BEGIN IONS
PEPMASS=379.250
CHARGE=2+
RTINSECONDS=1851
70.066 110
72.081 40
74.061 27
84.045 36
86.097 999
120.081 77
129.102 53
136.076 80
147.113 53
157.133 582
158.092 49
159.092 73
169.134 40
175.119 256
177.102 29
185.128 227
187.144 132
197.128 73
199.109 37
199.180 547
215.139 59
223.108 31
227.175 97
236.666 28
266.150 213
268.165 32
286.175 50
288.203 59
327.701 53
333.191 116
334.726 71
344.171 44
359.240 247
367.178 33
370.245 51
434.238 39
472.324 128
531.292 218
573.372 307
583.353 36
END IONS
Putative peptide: AITALLR
Reliability: 0.75
Neutral mass: 756.485 Da
Fragment matches: imm(T) (74.061); imm(L/I) (86.097); a2+ (157.133); y1-NH3+ (158.092); y1+ (175.119); b2+ (185.128); int IT-CO (187.144); int IT-H2O (197.128); int LL-CO (199.180); int IT (215.139); int LL (227.175); y4++ (236.666); b3-H2O+ (268.165); b3+ (286.175); y2+ (288.203); y6-H2O++ (334.726); prec-H2O++ (370.245); y4+ (472.324); y5+ (573.372)

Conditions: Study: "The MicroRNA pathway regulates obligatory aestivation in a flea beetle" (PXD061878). The analysed material came from Psylliodes chrysocephalus. Conditions of this sample: material: whole body, adult females (pool of 4). The digestion used trypsin. Recorded with HCD fragmentation (instrument: Q Exactive).